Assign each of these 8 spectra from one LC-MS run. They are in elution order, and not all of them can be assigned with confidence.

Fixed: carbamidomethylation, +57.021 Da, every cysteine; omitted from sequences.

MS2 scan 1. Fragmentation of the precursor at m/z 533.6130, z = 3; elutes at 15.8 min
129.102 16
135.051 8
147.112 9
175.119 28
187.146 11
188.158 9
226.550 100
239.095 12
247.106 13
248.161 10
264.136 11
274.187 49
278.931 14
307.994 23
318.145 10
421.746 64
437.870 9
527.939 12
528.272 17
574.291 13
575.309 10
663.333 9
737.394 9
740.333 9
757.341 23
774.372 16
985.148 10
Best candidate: RLQEDDSRPVEVR 0.90
Calculated mass: 1597.8172 Da; Precursor mass error: -0.0 ppm; Cleavages seen: 3 of 12; From protein: non-specific serine/threonine protein kinase (FOMPIDRAFT_1046722, S8EK84); Measured neutral mass: 1597.817 Da
Fragment assignments: 175.119 y1; 274.187 y2; 421.746 y7++; 527.939 p-NH3+++; 528.272 p-NH3+++ isotope; 663.333 b11++; 740.333 b6-NH3; 757.341 b6

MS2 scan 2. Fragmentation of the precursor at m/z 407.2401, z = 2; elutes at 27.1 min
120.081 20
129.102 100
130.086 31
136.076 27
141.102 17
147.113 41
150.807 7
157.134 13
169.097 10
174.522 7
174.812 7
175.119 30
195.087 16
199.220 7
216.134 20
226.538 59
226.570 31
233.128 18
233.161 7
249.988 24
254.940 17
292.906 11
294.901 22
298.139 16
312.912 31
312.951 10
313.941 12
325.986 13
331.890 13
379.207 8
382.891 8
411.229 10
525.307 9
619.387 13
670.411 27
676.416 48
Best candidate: HGALLFR 0.90
Calculated mass: 812.4657 Da; Precursor mass error: -0.1 ppm; Cleavages seen: 4 of 6; Measured neutral mass: 812.466 Da
Fragment assignments: 120.081 imm(F); 175.119 y1; 195.087 b2; 379.207 b4; 619.387 y5; 676.416 y6

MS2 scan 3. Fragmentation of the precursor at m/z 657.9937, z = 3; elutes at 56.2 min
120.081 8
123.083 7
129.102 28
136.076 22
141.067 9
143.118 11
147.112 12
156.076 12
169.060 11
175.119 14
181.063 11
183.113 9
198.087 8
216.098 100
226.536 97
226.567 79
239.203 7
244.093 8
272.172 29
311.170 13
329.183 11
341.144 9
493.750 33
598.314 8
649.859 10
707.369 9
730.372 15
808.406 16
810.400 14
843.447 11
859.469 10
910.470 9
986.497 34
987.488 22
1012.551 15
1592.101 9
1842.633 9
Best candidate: EGGLSDDSAKTQAYFALAK 0.90
Calculated mass: 1970.9585 Da; Precursor mass error: +0.4 ppm; Cleavages seen: 6 of 18; From protein: glutamate--tRNA ligase (FOMPIDRAFT_1025810, S8DS14); Measured neutral mass: 1970.959 Da
Fragment assignments: 120.081 imm(F); 129.102 y1-H2O; 136.076 imm(Y); 147.112 y1; 169.060 b2-H2O; 216.098 a3; 244.093 b3; 649.859 y12++; 707.369 y13++; 808.406 y15++; 1012.551 y9

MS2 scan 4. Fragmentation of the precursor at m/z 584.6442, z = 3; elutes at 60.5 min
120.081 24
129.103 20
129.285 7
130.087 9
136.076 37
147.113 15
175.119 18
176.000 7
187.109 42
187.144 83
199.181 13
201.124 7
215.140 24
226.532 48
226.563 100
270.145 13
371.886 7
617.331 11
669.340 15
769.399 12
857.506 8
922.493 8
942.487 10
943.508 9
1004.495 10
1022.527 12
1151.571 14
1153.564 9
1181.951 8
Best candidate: TIVTSVETFNKELDR 0.90
Calculated mass: 1750.9101 Da; Precursor mass error: +0.4 ppm; Cleavages seen: 5 of 14; From protein: Elongation factor Tu (FOMPIDRAFT_1022100, S8G0Q5); Measured neutral mass: 1750.911 Da
Fragment assignments: 120.081 imm(F); 175.119 y1; 187.144 a2; 215.140 b2; 669.340 y11++; 769.399 y13++; 1022.527 y8; 1151.571 y9

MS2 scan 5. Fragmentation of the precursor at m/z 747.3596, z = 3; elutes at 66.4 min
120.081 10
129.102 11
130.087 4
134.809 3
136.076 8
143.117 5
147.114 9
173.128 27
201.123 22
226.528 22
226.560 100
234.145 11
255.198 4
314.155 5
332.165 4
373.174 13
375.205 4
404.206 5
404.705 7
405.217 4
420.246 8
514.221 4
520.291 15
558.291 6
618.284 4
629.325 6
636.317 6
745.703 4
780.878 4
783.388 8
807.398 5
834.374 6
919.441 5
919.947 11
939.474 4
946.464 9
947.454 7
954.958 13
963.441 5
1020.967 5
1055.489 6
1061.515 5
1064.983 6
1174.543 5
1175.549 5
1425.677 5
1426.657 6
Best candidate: ISMAGLNQHNIDYFSESVSK 0.99
Calculated mass: 2239.0579 Da; Precursor mass error: -0.4 ppm; Cleavages seen: 11 of 19; From protein: Aspartate aminotransferase (FOMPIDRAFT_1021952, S8ELT9); Measured neutral mass: 2239.057 Da
Fragment assignments: 120.081 imm(F); 129.102 y1-H2O; 130.087 y1-NH3; 136.076 imm(Y); 147.114 y1; 173.128 a2; 201.123 b2; 234.145 y2; 314.155 b3-H2O; 332.165 b3; 420.246 y4; 636.317 y6; 783.388 y7; 834.374 y14++; 919.441 y16++; 919.947 y16++ isotope; 946.464 y8; 954.958 y17++; 1055.489 y19-NH3++; 1425.677 y12

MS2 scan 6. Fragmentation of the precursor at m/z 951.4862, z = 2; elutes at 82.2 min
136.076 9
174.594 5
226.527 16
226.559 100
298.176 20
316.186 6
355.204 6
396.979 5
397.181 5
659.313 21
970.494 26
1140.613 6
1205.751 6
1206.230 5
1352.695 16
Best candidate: TTLYAPDGLPITPNDWK 0.90
Calculated mass: 1900.9571 Da; Precursor mass error: +0.4 ppm; Cleavages seen: 5 of 16; From protein: Homoserine dehydrogenase (FOMPIDRAFT_1118818, S8EBS9); Measured neutral mass: 1900.958 Da
Fragment assignments: 136.076 imm(Y); 298.176 b3-H2O; 316.186 b3; 659.313 y5; 970.494 y8; 1140.613 y10; 1352.695 y12

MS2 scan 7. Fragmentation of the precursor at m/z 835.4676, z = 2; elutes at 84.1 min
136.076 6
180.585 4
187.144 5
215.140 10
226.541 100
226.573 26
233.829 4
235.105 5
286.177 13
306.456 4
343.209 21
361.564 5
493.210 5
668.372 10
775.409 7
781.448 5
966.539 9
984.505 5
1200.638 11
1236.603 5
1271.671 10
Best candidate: TLALAYAANLPLDPAR 0.99
Calculated mass: 1668.9199 Da; Precursor mass error: +0.4 ppm; Cleavages seen: 8 of 15; From protein: Calcium-transporting ATPase (FOMPIDRAFT_102065, S8F232); Measured neutral mass: 1668.921 Da
Fragment assignments: 136.076 imm(Y); 187.144 a2; 215.140 b2; 286.177 b3; 343.209 y3; 668.372 y6; 781.448 y7; 966.539 y9; 1200.638 y11; 1271.671 y12

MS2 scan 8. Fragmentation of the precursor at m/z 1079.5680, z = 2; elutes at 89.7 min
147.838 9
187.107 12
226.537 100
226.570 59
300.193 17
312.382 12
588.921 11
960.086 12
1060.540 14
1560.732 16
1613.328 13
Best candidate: SVIQGLGDGSIALEETALDAAK 0.60
Measured neutral mass: 2157.121 Da
Fragment assignments: 187.107 b2; 300.193 b3; 1060.540 y10

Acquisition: This sample is of Fomitopsis pinicola origin. Protease used: trypsin. Measurements were performed with Orbitrap Exploris 480 as the instrument.